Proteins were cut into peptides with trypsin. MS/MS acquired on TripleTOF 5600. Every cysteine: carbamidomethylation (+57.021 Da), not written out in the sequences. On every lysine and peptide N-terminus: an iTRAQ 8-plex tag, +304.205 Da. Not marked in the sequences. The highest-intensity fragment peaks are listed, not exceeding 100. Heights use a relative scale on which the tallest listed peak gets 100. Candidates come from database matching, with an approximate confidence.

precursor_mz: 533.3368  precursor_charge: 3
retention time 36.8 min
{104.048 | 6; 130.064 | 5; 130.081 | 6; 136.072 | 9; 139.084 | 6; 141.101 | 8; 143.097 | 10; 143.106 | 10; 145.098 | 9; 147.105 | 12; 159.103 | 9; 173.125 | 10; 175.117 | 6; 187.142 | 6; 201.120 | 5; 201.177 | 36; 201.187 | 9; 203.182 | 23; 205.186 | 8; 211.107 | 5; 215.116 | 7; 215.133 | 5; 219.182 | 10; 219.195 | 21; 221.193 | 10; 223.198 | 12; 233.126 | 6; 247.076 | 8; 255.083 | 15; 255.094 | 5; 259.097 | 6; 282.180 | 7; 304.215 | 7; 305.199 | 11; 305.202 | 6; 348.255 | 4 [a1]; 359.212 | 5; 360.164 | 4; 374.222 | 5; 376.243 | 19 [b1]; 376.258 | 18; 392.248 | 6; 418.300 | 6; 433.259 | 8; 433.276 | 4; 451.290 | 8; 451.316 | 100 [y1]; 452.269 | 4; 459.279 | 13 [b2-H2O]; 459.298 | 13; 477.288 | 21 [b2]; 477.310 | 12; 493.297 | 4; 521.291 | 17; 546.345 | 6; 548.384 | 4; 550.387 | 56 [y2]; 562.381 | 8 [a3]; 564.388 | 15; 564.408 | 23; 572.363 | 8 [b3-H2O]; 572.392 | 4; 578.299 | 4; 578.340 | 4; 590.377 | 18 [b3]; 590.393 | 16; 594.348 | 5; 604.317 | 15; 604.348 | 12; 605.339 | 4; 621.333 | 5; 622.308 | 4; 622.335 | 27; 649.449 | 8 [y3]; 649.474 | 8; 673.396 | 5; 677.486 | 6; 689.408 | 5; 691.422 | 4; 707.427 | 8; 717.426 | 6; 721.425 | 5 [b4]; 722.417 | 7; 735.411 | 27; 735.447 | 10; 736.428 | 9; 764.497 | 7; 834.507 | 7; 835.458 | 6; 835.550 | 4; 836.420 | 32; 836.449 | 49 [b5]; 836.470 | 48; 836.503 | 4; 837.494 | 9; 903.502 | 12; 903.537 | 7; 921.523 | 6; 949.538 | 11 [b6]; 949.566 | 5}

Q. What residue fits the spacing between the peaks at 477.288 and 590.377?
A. They sit 113.089 apart, and that matches leucine or isoleucine (L/I) (residue mass 113.084).

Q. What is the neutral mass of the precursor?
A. Take the m/z, subtract 1.00728, multiply what remains by 3, and you get 1596.989 Da.

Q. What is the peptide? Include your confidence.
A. ATIMDLVVK [99%]